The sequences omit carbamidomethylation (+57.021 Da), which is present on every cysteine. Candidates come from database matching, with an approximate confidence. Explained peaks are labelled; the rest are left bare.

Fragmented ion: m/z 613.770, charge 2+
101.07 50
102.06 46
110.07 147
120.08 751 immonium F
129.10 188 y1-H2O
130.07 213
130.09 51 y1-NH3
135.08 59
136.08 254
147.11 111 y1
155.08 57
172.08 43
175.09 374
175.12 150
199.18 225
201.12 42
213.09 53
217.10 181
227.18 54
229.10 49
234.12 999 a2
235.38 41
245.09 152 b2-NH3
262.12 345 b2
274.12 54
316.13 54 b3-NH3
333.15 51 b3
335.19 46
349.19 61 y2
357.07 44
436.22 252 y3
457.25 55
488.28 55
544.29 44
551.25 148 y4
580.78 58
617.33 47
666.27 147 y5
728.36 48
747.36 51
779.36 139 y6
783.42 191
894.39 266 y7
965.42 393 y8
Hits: {"NFADIDDSW(ox)K": 0.90}
Molecular formula: C54H75N13O20
Calculated monoisotopic mass: 1225.5251 Da
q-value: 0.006
Protein: Alpha-galactosidase A (GLA, P06280)
Neutral mass: 1225.525 Da

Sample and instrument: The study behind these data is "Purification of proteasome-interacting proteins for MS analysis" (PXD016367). The sample was sourced from Homo sapiens. Recorded for this sample: strain: HCT116; material: cells; genotype: PSMD6-EGFP-3xFLAG knock-in (homozygous); treatment: formaldehyde cross-linking 0.2%; extract: anti-FLAG pull-down, FLAG peptide elution. Protease used: trypsin. MS/MS on Q Exactive, fragmentation by HCD.